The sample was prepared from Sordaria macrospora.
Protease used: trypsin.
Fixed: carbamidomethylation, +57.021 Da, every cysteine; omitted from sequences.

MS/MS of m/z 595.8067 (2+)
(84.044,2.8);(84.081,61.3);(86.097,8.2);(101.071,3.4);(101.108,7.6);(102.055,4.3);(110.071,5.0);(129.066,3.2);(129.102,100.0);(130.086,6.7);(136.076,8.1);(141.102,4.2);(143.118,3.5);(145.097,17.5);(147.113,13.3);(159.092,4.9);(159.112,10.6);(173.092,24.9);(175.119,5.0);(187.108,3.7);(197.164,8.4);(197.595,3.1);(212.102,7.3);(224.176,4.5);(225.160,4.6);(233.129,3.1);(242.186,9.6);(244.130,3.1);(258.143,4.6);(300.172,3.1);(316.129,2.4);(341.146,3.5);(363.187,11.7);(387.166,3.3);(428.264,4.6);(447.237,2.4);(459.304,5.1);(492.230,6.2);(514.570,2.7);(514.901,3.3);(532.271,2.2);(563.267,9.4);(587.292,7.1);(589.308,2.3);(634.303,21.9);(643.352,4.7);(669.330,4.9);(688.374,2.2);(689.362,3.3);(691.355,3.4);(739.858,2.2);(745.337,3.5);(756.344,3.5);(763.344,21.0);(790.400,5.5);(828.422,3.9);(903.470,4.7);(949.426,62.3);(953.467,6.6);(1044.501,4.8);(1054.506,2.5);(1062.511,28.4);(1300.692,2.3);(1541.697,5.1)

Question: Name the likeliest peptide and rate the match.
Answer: KLWEAAESEK
Chance of being right: 99%
Other contenders: -

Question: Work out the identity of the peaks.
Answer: 84.044 imm(E-H2O), 84.081 imm(K-NH3), 86.097 imm(L/I), 101.108 a1, 102.055 imm(E), 129.102 y1-H2O, 130.086 y1-NH3, 147.113 y1, 159.092 imm(W), 224.176 b2-H2O, 225.160 b2-NH3, 242.186 b2, 258.143 y2-H2O, 300.172 internal LW, 316.129 internal WE, 363.187 y3, 387.166 internal WEA, 428.264 b3, 492.230 y4, 563.267 y5, 587.292 precursor-NH3++, 634.303 y6, 745.337 y7-H2O, 763.344 y7, 828.422 b7, 949.426 y8, 1044.501 b9, 1062.511 y9
Apparently also in the isolation window: TAAPNEM(+15.99)TYTDDKGVR (3+), giving 173.092 b2, 175.119 y1, 244.130 b3, 459.304 y4, 689.362 y6, 790.400 y7, 953.467 y8, 1541.697 y13